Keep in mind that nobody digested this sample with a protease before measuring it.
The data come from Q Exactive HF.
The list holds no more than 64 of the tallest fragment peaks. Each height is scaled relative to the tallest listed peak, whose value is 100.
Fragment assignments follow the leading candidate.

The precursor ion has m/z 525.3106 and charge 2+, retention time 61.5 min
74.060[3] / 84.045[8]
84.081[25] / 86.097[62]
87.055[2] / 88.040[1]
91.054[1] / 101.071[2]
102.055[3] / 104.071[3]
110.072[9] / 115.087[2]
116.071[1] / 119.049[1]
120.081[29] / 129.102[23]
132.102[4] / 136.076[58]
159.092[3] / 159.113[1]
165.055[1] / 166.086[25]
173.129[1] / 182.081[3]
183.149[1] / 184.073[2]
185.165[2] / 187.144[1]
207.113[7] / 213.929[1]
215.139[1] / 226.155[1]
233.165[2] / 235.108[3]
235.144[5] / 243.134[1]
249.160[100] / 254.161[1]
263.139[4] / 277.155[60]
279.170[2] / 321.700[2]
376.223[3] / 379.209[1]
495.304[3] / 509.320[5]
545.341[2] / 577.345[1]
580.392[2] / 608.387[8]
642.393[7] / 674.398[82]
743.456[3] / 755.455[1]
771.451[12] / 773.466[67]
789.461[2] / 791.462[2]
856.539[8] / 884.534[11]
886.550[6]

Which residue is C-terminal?
Phenylalanine, F.

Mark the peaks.
86.10 (immonium L/I), 120.08 (immonium F), 136.08 (immonium Y), 166.09 (y(1)), 249.16 (a(2)), 254.16 (int(PR)), 277.16 (b(2)), 279.17 (y(2)), 376.22 (b(3)), 509.32 (int(PRAAI)), 577.35 (y(5)), 674.40 (y(6)), 743.46 (a(7)), 771.45 (b(7)), 773.47 (y(7)), 856.54 (a(8)), 884.53 (b(8)), 886.55 (y(8))

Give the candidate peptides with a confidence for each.
* YIVPRAAIF [99%]